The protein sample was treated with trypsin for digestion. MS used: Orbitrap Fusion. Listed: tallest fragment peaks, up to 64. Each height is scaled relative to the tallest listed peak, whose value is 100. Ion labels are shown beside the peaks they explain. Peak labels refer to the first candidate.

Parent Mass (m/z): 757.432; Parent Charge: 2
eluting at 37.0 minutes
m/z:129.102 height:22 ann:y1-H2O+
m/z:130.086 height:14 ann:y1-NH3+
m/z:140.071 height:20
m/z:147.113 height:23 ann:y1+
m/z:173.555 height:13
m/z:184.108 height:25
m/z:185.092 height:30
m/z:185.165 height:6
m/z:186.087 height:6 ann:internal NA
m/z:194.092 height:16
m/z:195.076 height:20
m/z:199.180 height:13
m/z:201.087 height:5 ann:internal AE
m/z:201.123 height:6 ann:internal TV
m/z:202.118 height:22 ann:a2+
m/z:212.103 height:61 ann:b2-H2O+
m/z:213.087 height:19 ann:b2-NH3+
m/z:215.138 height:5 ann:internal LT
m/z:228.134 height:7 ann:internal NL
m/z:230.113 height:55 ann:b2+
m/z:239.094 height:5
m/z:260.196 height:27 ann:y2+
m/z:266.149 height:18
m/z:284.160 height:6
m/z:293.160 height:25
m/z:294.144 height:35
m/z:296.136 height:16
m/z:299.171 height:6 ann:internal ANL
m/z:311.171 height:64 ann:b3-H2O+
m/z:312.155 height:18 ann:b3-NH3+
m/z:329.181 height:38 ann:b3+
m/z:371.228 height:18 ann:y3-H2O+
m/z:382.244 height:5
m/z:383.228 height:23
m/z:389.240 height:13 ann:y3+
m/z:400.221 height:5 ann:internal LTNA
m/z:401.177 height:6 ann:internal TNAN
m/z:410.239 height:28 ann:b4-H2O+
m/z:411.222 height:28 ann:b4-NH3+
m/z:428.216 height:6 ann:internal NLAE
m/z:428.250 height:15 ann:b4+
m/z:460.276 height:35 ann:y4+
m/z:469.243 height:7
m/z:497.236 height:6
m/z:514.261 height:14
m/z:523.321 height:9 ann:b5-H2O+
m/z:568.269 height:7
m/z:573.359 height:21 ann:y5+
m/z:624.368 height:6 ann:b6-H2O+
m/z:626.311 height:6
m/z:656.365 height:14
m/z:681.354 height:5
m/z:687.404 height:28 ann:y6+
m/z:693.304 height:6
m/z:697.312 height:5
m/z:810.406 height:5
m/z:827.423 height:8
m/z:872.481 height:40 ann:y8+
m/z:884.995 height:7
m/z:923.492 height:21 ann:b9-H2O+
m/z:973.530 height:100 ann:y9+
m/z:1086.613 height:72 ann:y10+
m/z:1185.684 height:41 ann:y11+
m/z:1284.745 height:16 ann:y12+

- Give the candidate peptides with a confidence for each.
  QTVVLTNANLAELK
Probability correct: 0.99